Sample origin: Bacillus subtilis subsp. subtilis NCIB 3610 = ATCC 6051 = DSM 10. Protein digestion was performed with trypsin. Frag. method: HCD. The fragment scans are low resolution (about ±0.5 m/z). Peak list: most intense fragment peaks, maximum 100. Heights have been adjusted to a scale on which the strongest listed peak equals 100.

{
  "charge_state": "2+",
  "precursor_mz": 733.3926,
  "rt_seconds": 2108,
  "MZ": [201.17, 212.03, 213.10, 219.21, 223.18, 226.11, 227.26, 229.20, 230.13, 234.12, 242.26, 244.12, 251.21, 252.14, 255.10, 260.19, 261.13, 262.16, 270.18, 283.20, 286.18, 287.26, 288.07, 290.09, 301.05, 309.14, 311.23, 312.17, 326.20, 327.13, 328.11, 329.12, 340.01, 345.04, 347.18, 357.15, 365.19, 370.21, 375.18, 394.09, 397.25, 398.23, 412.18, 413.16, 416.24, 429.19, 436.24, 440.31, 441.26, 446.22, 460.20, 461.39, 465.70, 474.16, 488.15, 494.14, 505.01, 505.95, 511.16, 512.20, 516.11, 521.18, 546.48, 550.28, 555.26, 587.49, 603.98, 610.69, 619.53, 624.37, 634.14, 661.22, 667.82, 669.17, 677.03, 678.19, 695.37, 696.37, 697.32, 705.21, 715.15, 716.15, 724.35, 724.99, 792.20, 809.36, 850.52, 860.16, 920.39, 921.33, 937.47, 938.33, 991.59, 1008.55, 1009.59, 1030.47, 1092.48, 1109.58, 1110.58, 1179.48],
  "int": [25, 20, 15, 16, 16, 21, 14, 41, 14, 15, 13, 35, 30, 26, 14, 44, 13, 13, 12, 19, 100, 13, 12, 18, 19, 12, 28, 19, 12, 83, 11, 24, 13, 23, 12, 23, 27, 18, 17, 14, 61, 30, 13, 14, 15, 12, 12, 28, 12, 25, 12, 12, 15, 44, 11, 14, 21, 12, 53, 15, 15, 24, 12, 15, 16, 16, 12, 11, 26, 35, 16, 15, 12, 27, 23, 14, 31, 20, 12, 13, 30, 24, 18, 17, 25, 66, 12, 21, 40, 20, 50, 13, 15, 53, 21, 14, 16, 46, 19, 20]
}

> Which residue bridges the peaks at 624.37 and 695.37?
gap=71.00; residue=alanine (A); residue mass=71.04

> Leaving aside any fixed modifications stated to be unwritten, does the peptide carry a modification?
Modifications to report: none.

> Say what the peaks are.
y2 at 260.19; y3 at 397.25; y5 at 624.37; y6 at 695.37; y7 at 809.36; y8 at 937.47; y9 at 1008.55; y10 at 1109.58; y10^2+ at 555.26; y13^2+ at 677.03; b2 at 229.20; b3 at 286.18; b4 at 357.15; a2 at 201.17; a4 at 329.12; y4 or b6-H2O at 511.16; p-H2O^2+ at 724.35; y8 isotope at 938.33; y9 isotope at 1009.59; y10 isotope at 1110.58

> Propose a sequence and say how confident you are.
IDGATAQNALNHIK (very strong, 99%)

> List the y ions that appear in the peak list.
y2, y3, y5, y6, y7, y8, y9, y10 and y13.

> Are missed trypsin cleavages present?
No, none.

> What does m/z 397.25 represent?
At m/z 397.25: y3, corresponding to the last 3 residues (HIK), charge 1+.

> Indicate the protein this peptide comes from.
Dihydrolipoyllysine-residue acetyltransferase component of pyruvate dehydrogenase complex (pdhC, P21883), residues 416 to 429.